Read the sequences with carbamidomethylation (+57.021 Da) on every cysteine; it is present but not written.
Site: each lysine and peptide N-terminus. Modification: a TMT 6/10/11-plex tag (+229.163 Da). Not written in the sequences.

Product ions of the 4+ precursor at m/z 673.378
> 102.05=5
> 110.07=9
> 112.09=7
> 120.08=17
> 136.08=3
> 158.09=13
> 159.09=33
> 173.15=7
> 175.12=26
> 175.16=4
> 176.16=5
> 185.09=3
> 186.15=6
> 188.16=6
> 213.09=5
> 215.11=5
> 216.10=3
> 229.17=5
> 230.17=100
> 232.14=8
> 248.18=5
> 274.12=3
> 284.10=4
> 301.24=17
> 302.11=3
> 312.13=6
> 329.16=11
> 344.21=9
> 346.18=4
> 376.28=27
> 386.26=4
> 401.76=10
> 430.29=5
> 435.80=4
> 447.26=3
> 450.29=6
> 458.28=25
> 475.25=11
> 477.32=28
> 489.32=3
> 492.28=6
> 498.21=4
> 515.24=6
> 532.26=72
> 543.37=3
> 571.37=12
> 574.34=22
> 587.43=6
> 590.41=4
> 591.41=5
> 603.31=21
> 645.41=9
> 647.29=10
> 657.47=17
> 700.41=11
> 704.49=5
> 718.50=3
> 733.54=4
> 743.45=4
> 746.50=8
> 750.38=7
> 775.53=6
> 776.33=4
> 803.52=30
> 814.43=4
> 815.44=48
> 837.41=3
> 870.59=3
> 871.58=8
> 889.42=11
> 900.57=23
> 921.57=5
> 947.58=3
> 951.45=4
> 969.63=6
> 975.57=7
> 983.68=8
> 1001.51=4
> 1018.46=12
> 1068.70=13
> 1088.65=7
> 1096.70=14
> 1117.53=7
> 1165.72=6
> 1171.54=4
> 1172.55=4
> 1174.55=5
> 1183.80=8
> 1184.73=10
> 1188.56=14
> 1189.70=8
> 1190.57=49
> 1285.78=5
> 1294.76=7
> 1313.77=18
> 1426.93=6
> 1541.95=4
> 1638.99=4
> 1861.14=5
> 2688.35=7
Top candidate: NMQFSNTPDSGVSLLHKK (90%)
Modified residues: only the fixed ones | Bond coverage: 14 of 17 | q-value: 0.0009 | From protein: Intersectin-2 (ITSN2, Q9NZM3) | Protein positions: 567-584 | Observed mass: 2689.483 Da | Residues whose order the peaks leave open: S10-V12, S13-L14
Identified fragments: 110.07 is imm(H), 120.08 is imm(F), 230.17 is intact tag, 344.21 is b(1), 376.28 is y(1), 435.80 is y(3) 2+, 447.26 is a(2), 475.25 is b(2), 603.31 is b(3), 733.54 is y(2), 750.38 is b(4), 837.41 is b(5), 870.59 is y(3), 951.45 is b(6), 983.68 is y(4), 1183.80 is y(6), 1426.93 is y(9), 1541.95 is y(10), 1638.99 is y(11)

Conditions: Material from Homo sapiens was analysed. Sample details: material: esophageal biopsy; multiplexed: Barrett's esophagus, paired adjacent normal and non-Barrett's control biopsies. Peptides were produced with trypsin as the protease. Instrument for these spectra: Q Exactive HF-X. Peaks come from MaxQuant's processed lists, in which most multiply charged fragments are given as 1+.